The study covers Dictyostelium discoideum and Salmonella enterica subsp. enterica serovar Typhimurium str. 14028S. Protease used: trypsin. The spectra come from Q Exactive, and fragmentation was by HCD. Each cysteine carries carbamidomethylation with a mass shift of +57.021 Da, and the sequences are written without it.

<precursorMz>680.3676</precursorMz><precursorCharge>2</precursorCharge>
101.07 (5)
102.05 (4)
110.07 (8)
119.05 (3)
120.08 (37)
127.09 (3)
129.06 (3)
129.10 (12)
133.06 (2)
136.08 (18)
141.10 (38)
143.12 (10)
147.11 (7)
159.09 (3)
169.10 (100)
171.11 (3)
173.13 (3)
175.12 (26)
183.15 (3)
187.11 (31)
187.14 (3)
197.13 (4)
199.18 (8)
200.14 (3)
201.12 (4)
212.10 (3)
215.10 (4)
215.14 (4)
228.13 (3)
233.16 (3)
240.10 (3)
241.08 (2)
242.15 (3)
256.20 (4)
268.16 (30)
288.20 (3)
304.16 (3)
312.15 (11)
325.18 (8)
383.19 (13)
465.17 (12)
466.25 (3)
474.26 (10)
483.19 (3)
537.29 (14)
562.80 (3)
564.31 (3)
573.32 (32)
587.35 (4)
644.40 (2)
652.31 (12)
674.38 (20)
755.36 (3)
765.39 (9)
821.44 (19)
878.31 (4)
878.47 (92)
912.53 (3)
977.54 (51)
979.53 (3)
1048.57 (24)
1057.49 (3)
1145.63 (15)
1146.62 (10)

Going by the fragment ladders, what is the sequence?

Precursor: m/z 680.3676; charge: 2+; neutral mass: 1358.721 Da.

y series | from C-terminus | start H2O + H+ (19.018):
y1 175.12: +156.10 = R
y2 304.16: +129.04 = E
y4 474.26: +170.10 = maybe A + V, or G + L/I; order not shown
y5 587.35: +113.09 = L/I
y6 674.38: +87.03 = S
y7 821.44: +147.06 = F
y8 878.47: +57.03 = G
y9 977.54: +99.07 = V
y10 1048.57: +71.03 = A
y11 1145.63: +97.06 = P
Subtracting the last y ion from MH+: 214.10 = maybe D + V; order not shown

For the b series, read from the N-terminus and start from a proton (1.007):
b2 215.10: +214.09 = maybe D + V; order not shown
b3 312.15: +97.05 = P
b4 383.19: +71.04 = A

So far the sequence reads <gap 214.09>PAVGFSL<gap 170.10>ER, with masses in place of the unread parts. I and L are not distinguished.

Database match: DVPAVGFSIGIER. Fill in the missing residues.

DV weighs 214.095, for the gap of 214.09.
GI weighs 170.106, for the gap of 170.10.
The peptide's calculated mass is 1358.719 Da.

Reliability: 99%
Assignments:
int PA: 169.10
y8: 878.47
y9: 977.54
int PA-CO: 141.10
imm F: 120.08
y11(2+): 573.32
a2: 187.11
int VPA: 268.16
y1: 175.12
y10: 1048.57
y6: 674.38
y7: 821.44
y11: 1145.63
b4: 383.19
b3: 312.15
y4: 474.26
int AV-CO: 143.12
int PAVG: 325.18
b2: 215.10
int SI: 201.12
int VP: 197.13
imm E: 102.05
y5: 587.35
int SI-CO: 173.13
y2: 304.16
y11-H2O(2+): 564.31
int AVG: 228.13
int AV: 171.11
b8-H2O: 755.36